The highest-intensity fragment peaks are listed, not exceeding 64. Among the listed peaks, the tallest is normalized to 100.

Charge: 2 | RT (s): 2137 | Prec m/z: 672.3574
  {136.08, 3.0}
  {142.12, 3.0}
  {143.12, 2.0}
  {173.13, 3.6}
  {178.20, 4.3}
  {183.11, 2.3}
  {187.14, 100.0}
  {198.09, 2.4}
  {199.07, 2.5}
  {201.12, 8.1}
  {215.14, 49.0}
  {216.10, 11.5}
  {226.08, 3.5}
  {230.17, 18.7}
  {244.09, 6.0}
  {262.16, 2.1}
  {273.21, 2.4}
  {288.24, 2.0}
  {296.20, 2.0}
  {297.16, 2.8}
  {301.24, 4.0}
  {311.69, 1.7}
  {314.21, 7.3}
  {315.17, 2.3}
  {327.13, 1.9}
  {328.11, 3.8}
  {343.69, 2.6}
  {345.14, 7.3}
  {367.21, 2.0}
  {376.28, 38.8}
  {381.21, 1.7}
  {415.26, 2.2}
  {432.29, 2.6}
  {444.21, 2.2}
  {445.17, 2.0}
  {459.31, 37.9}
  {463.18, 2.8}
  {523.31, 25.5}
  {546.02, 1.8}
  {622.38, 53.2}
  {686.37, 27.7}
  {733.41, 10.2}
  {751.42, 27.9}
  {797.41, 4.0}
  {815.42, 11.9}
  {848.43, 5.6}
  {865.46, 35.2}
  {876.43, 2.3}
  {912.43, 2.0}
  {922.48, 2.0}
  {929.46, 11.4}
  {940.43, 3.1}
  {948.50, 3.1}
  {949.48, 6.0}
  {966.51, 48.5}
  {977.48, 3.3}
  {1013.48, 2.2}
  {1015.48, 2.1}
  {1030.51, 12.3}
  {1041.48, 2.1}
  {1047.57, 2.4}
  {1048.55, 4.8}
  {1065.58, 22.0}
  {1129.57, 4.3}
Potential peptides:
1. TIVTNEYM[Oxidation]K[TMT6plex], probability 0.99
Calculated mass: 1342.7005 Da; Precursor error: -0.2 ppm; Bonds covered: 7 of 8; Protein: Phosphatidylinositol transfer protein beta isoform (Pitpnb, P53811); Protein's organism: Mus musculus; Neutral mass: 1342.700 Da; Residues whose order the peaks leave open: T1-I2
Peak assignments: 376.28 -> y1 +K[TMT6plex]; 523.31 -> y2 +M[Oxidation]; 686.37 -> y3 +Y; 815.42 -> y4 +E; 929.46 -> y5 +N; 1030.51 -> y6 +T; 1129.57 -> y7 +V; 215.14 -> b2 +TI; 314.21 -> b3 +V; 415.26 -> b4 +T; 459.31 -> y2-CH4SO; 622.38 -> y3-CH4SO; 751.42 -> y4-CH4SO; 797.41 -> y4-H2O; 865.46 -> y5-CH4SO; 912.43 -> y5-NH3; 966.51 -> y6-CH4SO; 1013.48 -> y6-NH3; 1065.58 -> y7-CH4SO; 296.20 -> b3-H2O; 187.14 -> a2; 173.13 -> VT-CO internal; 183.11 -> VT-H2O internal; 198.09 -> TN-H2O internal; 201.12 -> VT internal; 216.10 -> TN internal; 226.08 -> NE-H2O internal; 244.09 -> NE internal; 297.16 -> VTN-H2O internal; 315.17 -> VTN internal; 327.13 -> TNE-H2O internal; 345.14 -> TNE internal; 444.21 -> VTNE internal; 136.08 -> Y immonium; 230.17 -> intact tag

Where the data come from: Sample: Mus musculus. The sample: run type: fraction series; material: liver; genotype: Hlcs floxed; time: 24 h fasted; tmt mix: eGFP-injected control and iCre-injected Hlcs liver knockout; fraction: 24. Protease: trypsin. Acquisition: HCD on Orbitrap Fusion Lumos.